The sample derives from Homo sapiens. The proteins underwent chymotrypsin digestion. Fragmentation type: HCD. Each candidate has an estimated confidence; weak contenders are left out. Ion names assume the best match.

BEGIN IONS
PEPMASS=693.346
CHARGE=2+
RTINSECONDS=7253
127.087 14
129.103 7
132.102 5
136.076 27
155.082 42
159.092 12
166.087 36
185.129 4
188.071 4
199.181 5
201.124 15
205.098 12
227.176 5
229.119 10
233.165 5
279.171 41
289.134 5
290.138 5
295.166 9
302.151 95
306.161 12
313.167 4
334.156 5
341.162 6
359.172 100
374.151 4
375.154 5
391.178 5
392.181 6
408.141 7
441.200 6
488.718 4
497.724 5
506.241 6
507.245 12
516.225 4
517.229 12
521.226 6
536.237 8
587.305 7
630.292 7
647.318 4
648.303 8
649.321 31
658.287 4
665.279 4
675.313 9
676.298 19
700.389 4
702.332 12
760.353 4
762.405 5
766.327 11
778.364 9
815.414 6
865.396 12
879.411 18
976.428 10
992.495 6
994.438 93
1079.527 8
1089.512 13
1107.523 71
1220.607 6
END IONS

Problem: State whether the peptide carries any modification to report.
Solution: No, nothing to report.

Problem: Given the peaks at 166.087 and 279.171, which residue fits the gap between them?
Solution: Difference 113.084, in line with leucine or isoleucine (L/I) (residue mass 113.084).

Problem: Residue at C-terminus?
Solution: F (phenylalanine).

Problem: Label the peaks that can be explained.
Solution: 136.076 immonium Y, 166.087 y1, 201.124 a2, 229.119 b2, 279.171 y2, 408.141 internal DYE, 441.200 b4-H2O, 488.718 b8-H2O++, 497.724 b8++, 521.226 internal DYEI, 536.237 internal EKDY, 587.305 b5, 702.332 b6, 865.396 b7, 976.428 b8-H2O, 994.438 b8, 1079.527 a9, 1089.512 b9-H2O, 1107.523 b9, 1220.607 b10

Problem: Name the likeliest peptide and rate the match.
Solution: DLTEKDYEILF
How sure: 0.99
Lower-ranked matches: none

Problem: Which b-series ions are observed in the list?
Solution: b2, b5, b6, b7, b8, b9 and b10.